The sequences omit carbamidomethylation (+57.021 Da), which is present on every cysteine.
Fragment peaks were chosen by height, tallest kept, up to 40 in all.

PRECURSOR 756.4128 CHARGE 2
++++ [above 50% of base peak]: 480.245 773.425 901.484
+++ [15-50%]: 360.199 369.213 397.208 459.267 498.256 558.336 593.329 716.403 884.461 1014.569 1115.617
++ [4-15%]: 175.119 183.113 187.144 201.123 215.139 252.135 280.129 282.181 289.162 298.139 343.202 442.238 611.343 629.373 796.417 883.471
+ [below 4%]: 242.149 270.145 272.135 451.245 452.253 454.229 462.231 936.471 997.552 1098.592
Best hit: [Gln->pyro-Glu]-QSVVTLQGSAVVANR (prob. 0.99)
Formula: C64H110N20O22 | Monoisotopic mass: 1510.8104 Da | Error: +0.5 ppm | Explained intensity: 96% | Bond coverage: 12 of 14 | From protein: Protein phosphatase Slingshot homolog 3 (SSH3, Q8TE77) | Location: 601-615 | Neutral mass: 1510.811 Da
Annotation:
* 175.119 = y1
* 183.113 = int VT-18
* 187.144 = int TL-28
* 201.123 = int VT
* 215.139 = int TL
* 242.149 = int LQ
* 270.145 = a3
* 272.135 = y2-17
* 280.129 = b3-18
* 289.162 = y2
* 298.139 = b3
* 360.199 = y3
* 369.213 = a4
* 397.208 = b4
* 442.238 = y4-17
* 451.245 = y9^2
* 459.267 = y4
* 480.245 = b5-18
* 498.256 = b5
* 558.336 = y5
* 593.329 = b6-18
* 611.343 = b6
* 629.373 = y6
* 716.403 = y7
* 773.425 = y8
* 796.417 = b8
* 883.471 = y9-18
* 884.461 = y9-17
* 901.484 = y9
* 936.471 = b10-18
* 1014.569 = y10
* 1098.592 = y11-17
* 1115.617 = y11

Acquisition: In terms of species, the sample is from Homo sapiens. For digestion, trypsin was used. MS/MS fragmentation: HCD.